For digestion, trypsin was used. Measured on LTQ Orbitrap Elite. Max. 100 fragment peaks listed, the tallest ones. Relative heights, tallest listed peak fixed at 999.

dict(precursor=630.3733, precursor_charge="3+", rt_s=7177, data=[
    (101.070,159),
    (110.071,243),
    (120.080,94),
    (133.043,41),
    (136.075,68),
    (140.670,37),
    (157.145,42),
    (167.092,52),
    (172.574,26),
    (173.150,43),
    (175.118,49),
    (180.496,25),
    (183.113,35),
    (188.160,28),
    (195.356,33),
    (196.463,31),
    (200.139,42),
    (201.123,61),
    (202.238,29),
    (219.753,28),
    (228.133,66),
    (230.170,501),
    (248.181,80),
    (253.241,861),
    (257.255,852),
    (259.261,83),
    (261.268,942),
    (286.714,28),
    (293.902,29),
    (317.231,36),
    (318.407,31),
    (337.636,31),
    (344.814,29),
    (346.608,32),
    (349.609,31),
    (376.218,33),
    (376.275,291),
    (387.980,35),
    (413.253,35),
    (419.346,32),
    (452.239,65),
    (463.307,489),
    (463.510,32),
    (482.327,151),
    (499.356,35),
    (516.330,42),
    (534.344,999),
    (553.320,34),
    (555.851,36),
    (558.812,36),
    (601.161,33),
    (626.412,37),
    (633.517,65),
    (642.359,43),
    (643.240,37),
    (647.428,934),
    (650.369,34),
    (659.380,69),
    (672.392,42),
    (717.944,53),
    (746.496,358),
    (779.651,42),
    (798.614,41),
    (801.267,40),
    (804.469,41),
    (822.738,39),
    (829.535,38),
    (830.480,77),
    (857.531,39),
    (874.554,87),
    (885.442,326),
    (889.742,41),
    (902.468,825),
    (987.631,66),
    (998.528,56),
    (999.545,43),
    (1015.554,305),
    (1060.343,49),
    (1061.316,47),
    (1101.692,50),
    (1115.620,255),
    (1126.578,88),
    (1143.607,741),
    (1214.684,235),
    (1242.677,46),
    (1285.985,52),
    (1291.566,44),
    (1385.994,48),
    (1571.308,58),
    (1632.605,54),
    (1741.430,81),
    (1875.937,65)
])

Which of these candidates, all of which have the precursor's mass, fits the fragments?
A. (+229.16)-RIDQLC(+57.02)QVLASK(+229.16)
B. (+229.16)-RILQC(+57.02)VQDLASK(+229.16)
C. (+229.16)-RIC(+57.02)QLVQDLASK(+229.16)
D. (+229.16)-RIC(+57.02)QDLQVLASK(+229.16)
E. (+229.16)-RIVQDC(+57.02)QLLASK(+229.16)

Option D: (+229.16)-RIC(+57.02)QDLQVLASK(+229.16).

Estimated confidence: almost certain, 99%
Ion assignments:
101.070  imm. Q
133.043  imm. C(cam)
200.139  int. QV-CO
228.133  int. QV
230.170  cleaved tag
376.275  y1
463.307  y2
482.327  b2-NH3
499.356  b2
516.330  y3-H2O
534.344  y3
642.359  b3-NH3
647.428  y4
659.380  b3
746.496  y5
857.531  y6-NH3
874.554  y6
885.442  b5-NH3
902.468  b5
987.631  y7
998.528  b6-NH3
1015.554  b6
1115.620  a7
1126.578  b7-NH3
1143.607  b7
1214.684  a8
1242.677  b8